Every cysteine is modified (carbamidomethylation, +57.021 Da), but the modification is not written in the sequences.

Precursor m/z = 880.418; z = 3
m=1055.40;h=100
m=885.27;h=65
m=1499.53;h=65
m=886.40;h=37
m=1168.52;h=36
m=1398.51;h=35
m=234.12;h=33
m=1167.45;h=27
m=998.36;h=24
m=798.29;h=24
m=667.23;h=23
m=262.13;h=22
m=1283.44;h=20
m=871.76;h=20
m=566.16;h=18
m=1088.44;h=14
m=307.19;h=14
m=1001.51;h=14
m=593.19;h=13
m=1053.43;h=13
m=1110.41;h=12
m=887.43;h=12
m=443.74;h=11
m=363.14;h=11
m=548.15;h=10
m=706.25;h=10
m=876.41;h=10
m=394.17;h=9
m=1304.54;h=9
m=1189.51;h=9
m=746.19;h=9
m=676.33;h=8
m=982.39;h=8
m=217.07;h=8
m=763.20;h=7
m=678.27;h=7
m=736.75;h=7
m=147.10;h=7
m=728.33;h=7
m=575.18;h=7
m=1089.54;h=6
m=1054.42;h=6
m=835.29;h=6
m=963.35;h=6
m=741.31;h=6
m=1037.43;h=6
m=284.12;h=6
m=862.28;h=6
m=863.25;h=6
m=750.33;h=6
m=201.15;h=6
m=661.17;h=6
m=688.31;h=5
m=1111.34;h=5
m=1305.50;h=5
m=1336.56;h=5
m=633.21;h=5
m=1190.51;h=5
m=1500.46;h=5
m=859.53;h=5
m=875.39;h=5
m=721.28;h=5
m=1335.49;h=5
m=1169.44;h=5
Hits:
#1 DIIEHLNM[+15.9949]AGGPADTSDPLQQICK [0.99]
PTMs: oxidation on M8
Elemental formula: C110H179N31O40S2
Matched intensity: 30%
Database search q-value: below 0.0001
Measured neutral mass: 2638.232 Da
Fragment matches: 147.10 [y1], 201.15 [a2], 307.19 [y2], 443.74 [y7++], 548.15 [y4], 633.21 [b12++], 676.33 [y5], 688.31 [y12++], 721.28 [b6], 736.75 [y13++], 835.29 [b7], 886.40 [y7], 887.43 [y7 isotope], 982.39 [b8 or b19++], 1001.51 [y8], 1037.43 [b20-H2O++], 1053.43 [b9], 1054.42 [b9 isotope], 1088.44 [y9], 1089.54 [y9 isotope], 1110.41 [b10 or b21++], 1167.45 [b11], 1189.51 [y10], 1190.51 [y10 isotope], 1304.54 [y11], 1305.50 [y11 isotope], 1335.49 [b13], 1336.56 [b13 isotope]

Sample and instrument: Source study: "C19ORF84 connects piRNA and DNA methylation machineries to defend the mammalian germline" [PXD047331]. Organism(s): Mus musculus. The digesting enzyme was trypsin. Which instrument and fragmentation? Orbitrap Fusion Lumos and HCD. Expect fragment mass errors of up to 0.5 m/z.